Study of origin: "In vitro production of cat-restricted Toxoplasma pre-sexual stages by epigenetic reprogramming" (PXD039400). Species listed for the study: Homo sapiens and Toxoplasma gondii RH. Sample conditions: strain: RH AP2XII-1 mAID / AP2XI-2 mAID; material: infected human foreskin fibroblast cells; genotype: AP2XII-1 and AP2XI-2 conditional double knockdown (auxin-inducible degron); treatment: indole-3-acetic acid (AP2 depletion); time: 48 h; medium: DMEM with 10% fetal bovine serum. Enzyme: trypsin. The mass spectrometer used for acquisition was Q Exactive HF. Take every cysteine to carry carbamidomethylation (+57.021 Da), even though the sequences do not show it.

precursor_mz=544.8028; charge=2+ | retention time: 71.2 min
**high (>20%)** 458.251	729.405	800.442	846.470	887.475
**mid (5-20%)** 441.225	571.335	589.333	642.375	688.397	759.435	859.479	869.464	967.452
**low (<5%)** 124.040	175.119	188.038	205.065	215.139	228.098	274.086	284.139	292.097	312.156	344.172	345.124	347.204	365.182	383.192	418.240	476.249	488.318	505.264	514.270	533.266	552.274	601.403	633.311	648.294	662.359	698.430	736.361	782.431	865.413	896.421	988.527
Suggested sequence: ELSAVLETAR
ID confidence: 99%
Lower-ranked matches: none
Formula: C46H81N13O17
Calculated mass: 1087.5873 Da
Precursor mass error: +3.4 ppm
Intensity explained: 19%
Protein: Multi-pass transmembrane protein (BN1205_109125, A0A125YH19)
Species: Toxoplasma gondii
Neutral mass: 1087.591 Da
Fragment assignments: {"y1": 175.12, "a2": 215.14, "b3-H2O": 312.16, "y3": 347.20, "b4-H2O": 383.19, "y4": 476.25, "y5": 589.33, "y6": 688.40, "y7": 759.44, "y8": 846.47}
Looks chimeric with: ITPSYVAFTDDDRK [z=3] - y3 418.24, y4 533.27, y5 648.29, y8 967.45